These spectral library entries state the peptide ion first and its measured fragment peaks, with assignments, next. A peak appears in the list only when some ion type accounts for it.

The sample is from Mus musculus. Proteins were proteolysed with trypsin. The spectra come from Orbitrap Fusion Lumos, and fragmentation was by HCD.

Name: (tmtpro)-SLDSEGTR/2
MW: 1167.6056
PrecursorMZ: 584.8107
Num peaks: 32
102.055 24 immonium E
112.087 35 immonium R-NH3
158.092 122 y1-NH3
159.076 27 int. GT
175.119 292 y1
203.066 12 int. DS
217.081 22 int. SE
259.141 60 y2-NH3
276.167 19 y2
305.214 37 tag ion
316.163 95 y3-NH3
333.188 492 y3
364.252 20 a1
375.151 15 int. SEGT
392.246 100 b1
462.232 48 y4
505.331 46 b2
531.254 35 y5-H2O
532.238 30 y5-NH3
549.263 999 y5
575.805 82 precursor-H2O++
620.358 384 b3
646.283 15 y6-H2O
647.261 29 y6-NH3
664.293 66 y6
689.377 32 b4-H2O
707.391 117 b4
777.371 44 y7
808.438 65 a5
818.420 26 b5-H2O
836.432 173 b5
893.453 99 b6
Estimated confidence: 99%

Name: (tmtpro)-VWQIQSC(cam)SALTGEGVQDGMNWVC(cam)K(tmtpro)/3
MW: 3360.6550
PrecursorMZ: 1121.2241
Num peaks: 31
159.076 50 int. SA
187.071 74 int. GE
242.150 74 int. QI
244.092 141 int. QD
248.070 47 int. SC(cam)
273.135 50 int. NW-CO
301.130 45 int. NW
305.214 122 tag ion
343.161 49 int. VQD
376.288 69 a1
404.283 565 b1
451.320 437 y1
590.363 266 b2
611.350 999 y2
690.431 50 a3
710.418 527 y3
718.421 951 b3
803.510 78 a4
831.506 692 b4
896.499 249 y4
959.561 488 b5
1010.538 280 y5
1046.592 110 b6
1198.605 92 y7
1293.657 111 b8
1313.622 79 y8
1346.681 50 b9-H2O
1347.677 67 b9-NH3
1364.693 104 b9
1441.688 74 y9
1477.771 74 b10
Estimated confidence: 99%

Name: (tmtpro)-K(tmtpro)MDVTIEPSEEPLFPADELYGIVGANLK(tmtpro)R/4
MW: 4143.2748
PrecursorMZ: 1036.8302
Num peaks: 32
120.081 63 immonium F
175.119 117 y1
183.149 238 int. PL-CO
185.092 110 int. PS
211.144 253 int. PL
217.081 101 int. SE
243.134 92 int. IE
284.124 115 int. PAD
305.215 110 tag ion
358.213 120 int. PLF
413.167 202 int. PADE
443.177 258 int. EPSE
492.295 440 b3++
540.228 185 int. PSEEP
541.830 204 b4++
592.354 522 b5++
648.896 373 b6++
713.418 999 b7++
761.942 126 b8++
818.991 141 y12++
869.974 149 b10++
934.500 311 b11++
945.580 122 y6-NH3
960.549 496 y15++
962.605 244 y6
1061.675 268 y7
1139.157 116 y18++
1183.696 136 b5
1231.785 145 y9
1232.782 172 y9 isotope
1394.850 171 y10
1425.824 330 b7
Estimated confidence: 99%

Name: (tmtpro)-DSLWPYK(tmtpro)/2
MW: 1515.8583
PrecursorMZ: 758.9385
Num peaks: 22
136.076 28 immonium Y
159.091 33 immonium W
305.214 143 tag ion
392.246 16 a1
420.242 214 b1
451.320 310 y1
479.278 41 a2
489.261 32 b2-H2O
507.274 245 b2
592.363 170 a3
602.347 65 b3-H2O
614.383 106 y2
620.358 532 b3
693.430 14 y3-H2O
711.437 999 y3
778.442 268 a4
788.422 20 b4-H2O
806.438 399 b4
880.494 22 y4-NH3
897.517 234 y4
1066.551 47 b6
1097.640 53 y6
Estimated confidence: 99%

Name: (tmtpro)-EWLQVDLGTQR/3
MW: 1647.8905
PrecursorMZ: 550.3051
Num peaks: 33
101.071 128 immonium Q
158.092 29 y1-NH3
159.092 115 immonium W
175.119 183 y1
230.114 21 int. TQ
242.150 33 int. LQ
286.153 51 y2-NH3
287.670 37 y5++
303.178 46 y2
305.215 72 tag ion
404.226 52 y3
406.263 41 a1
434.258 525 b1
443.237 35 y4-H2O
444.218 39 y4-NH3
449.740 52 y8-H2O++
461.247 429 y4
556.322 36 y5-H2O
574.332 566 y5
592.342 127 a2
620.337 999 b2
671.351 26 y6-H2O
672.335 36 y6-NH3
689.359 611 y6
705.425 68 a3
733.422 494 b3
788.428 411 y7
833.487 34 a4
861.482 250 b4
898.477 40 y8-H2O
899.460 134 y8-NH3
916.486 186 y8
1075.583 44 b6
Estimated confidence: 99%